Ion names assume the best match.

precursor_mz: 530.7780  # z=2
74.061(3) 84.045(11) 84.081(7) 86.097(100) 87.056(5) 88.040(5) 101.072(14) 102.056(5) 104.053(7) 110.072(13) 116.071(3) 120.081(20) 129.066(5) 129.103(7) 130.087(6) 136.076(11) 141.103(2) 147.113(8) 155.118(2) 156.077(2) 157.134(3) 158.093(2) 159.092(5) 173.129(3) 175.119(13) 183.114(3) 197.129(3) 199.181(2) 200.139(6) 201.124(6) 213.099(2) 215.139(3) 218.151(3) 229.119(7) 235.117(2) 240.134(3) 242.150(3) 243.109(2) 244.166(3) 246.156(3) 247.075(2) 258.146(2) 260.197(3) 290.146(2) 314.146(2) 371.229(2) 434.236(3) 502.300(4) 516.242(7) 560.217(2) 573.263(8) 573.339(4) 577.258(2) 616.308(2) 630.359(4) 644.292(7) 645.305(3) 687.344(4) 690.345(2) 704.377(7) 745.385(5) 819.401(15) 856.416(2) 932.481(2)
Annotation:
* 147.113 = y1
* 260.197 = y2
* 502.300 = y4
* 573.339 = y5
* 704.377 = y6
* 819.401 = y7
* 932.481 = y8
* 129.066 = b2
* 242.150 = b3
* 129.103 = y1-H2O
* 130.087 = y1-NH3
* 371.229 = y3-NH3
* 687.344 = y6-NH3
* 101.072 = a2
* 201.124 = int(ID-CO)
* 229.119 = int(ID)
* 243.109 = int(NQ)
* 247.075 = int(DM)
* 314.146 = int(ANQ)
* 84.045 = Q-NH3 immonium
* 84.081 = K-NH3 immonium
* 86.097 = L/I immonium
* 87.056 = N immonium
* 88.040 = D immonium
* 104.053 = M immonium
Suggested sequence: GAIDMANQLK - secure
Mods: none | Molecular formula: C44H77N13O15S | Theoretical neutral mass: 1059.5383 Da | Mass error: +3.0 ppm | Matched intensity: 58% | Cleavages seen: 7 of 9 | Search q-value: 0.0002 | Stretches of unproven order: G1-A2, N7-Q8

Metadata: Digestion was done with trypsin. Ion dissociation was performed by HCD.